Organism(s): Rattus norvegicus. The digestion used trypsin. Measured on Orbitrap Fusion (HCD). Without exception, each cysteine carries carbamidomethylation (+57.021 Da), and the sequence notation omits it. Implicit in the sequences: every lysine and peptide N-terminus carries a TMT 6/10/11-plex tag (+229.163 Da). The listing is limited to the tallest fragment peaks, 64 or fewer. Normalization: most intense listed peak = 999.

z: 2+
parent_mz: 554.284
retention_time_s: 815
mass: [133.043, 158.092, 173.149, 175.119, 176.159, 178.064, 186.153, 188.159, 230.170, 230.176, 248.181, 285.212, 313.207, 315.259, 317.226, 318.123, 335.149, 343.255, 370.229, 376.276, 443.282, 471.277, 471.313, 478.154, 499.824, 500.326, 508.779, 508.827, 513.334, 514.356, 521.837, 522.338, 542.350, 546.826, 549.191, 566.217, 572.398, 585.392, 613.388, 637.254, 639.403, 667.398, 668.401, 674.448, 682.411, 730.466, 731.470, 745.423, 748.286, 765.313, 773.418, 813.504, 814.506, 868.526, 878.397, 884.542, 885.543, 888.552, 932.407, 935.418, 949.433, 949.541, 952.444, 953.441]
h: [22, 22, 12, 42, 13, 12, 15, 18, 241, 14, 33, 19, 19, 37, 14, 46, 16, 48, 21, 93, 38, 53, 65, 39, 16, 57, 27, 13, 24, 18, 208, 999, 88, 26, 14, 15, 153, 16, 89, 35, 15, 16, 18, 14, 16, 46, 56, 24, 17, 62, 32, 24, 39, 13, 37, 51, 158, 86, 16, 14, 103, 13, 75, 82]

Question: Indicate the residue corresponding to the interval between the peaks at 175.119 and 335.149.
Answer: The match is cysteine (C) with carbamidomethylation: gap 160.030, residue mass 160.031.

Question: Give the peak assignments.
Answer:
175.119	y1
335.149	y2
566.217	y4
637.254	y5
765.313	y6
343.255	b1
471.313	b2
542.350	b3
613.388	b4
773.418	b5
158.092	y1-NH3
318.123	y2-NH3
478.154	y3-NH3
549.191	y4-NH3
748.286	y6-NH3
315.259	a1
514.356	a3
585.392	a4
745.423	a5
133.043	immonium C(cam)
230.170	tag ion

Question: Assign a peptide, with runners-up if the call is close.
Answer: LQAACCR - 0.99

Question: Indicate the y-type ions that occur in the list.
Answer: y1, y2, y4, y5 and y6.